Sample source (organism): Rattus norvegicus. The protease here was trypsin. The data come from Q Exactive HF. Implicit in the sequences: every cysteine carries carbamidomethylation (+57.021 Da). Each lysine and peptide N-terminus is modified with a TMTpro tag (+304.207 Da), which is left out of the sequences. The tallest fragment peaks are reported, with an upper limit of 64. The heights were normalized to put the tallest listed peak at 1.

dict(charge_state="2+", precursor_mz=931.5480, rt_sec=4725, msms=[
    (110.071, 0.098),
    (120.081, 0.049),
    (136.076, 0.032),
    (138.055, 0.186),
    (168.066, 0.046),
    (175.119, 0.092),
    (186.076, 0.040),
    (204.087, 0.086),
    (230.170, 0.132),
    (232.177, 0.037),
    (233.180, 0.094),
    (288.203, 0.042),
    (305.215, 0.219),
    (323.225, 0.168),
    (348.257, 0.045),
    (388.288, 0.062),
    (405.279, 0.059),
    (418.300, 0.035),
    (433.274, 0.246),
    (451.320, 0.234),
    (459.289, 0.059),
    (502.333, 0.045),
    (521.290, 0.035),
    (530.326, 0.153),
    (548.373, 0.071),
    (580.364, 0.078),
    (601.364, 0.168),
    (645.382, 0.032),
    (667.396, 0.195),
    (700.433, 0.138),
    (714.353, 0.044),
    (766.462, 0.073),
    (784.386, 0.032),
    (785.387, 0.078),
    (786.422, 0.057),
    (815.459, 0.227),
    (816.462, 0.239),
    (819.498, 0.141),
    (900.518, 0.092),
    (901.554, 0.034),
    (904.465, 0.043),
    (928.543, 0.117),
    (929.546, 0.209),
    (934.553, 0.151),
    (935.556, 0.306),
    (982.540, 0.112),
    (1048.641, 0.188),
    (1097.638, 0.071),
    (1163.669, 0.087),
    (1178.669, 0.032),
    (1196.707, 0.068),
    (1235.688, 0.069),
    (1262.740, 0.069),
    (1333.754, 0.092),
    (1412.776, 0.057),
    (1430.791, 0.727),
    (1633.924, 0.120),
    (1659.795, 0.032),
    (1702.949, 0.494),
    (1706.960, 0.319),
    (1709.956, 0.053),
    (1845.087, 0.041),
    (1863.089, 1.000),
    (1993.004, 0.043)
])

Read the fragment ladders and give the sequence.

Neutral precursor mass: 1861.081 Da, from m/z 931.5480 at charge 2+.

The y-ion series, read from the C-terminus, with a start of 19.018 (water plus a proton):
y1 451.320: +432.302 = K(+304.21)
y2 580.364: +129.044 = E
y3 667.396: +87.032 = S
y4 766.462: +99.066 = V
y6 934.553: +168.091 = a mass that would fit A + P
Delta mass, final y ion to intact peptide (MH+): 927.54 = a stretch of undetermined residues

In the b series, reading runs from the N-terminus and begins at a proton (1.007):
b2 459.289: +458.282 = a mass that would fit G + P, after taking off the terminal +304.21
b3 530.326: +71.037 = A
b4 601.364: +71.038 = A
b5 700.433: +99.069 = V
b6 815.459: +115.026 = D
b7 928.543: +113.084 = L/I

The steps fix [gap 458.282]AAVDL[gap 168.091]VSEK, where a mass stands for residues that they leave open. I and L are not distinguished.

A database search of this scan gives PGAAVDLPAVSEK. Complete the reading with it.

The gap of 458.282 is [TMTpro]-PG, calculated 458.281.
The gap of 168.091 is PA, calculated 168.090.
Its calculated mass is 1861.081 Da, and the precursor gives 1861.081.

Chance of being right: 0.99
Matched peaks:
- 816.462: b6 isotope
- 451.320: y1
- 815.459: b6
- 305.215: tag ion
- 667.396: y3
- 601.364: b4
- 530.326: b3
- 934.553: y6
- 819.498: y5-H2O
- 700.433: b5
- 928.543: b7
- 580.364: y2
- 766.462: y4
- 459.289: b2
- 502.333: a3